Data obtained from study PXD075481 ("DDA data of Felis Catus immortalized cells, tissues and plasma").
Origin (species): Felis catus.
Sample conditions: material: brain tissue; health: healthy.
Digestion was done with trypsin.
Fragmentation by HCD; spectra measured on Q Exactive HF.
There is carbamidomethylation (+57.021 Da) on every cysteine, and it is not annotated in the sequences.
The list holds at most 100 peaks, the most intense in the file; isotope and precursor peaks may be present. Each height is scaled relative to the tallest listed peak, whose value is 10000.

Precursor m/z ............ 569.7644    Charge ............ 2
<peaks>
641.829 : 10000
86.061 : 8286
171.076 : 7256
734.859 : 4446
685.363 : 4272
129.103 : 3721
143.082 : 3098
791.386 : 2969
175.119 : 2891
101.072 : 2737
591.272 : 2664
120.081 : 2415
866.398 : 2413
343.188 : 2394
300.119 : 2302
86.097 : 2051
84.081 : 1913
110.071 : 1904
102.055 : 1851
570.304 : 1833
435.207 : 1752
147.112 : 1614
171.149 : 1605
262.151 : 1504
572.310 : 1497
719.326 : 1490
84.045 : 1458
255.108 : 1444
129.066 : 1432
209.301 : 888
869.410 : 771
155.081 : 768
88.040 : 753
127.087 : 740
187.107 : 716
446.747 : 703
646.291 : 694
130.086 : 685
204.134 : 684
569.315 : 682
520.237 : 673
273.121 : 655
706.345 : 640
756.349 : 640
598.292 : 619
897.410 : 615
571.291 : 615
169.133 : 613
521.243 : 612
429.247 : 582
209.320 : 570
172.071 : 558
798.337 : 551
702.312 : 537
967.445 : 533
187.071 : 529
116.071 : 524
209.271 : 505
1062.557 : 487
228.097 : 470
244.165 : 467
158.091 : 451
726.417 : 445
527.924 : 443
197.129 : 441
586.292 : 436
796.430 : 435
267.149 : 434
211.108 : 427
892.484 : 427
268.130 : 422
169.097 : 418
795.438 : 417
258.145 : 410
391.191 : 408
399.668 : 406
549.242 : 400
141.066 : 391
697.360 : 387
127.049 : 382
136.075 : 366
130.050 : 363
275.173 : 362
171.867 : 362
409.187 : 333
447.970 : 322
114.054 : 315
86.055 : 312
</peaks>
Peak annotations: 175.119 is y1 +R | 262.151 is y2 +S | 391.191 is y3 +E | 520.237 is y4 +E | 591.272 is y5 +A | 719.326 is y6 +Q | 866.398 is y7 +F | 967.445 is y8 +T | 172.071 is b2 +NG | 273.121 is b3 +T | 158.091 is y1-17 | 702.312 is y6-17 | 255.108 is b3-18 | 84.045 is imm(E-18) | 101.072 is imm(Q) | 102.055 is imm(E) | 120.081 is imm(F)
Best candidate: NGTFQAEESR - confident
Molecular formula: C46H71N15O19; Calculated mass: 1137.5051 Da; Precursor mass error: +8.1 ppm; Bonds covered: 8 of 9; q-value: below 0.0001; Organism: Felis catus; Precursor neutral mass: 1137.514 Da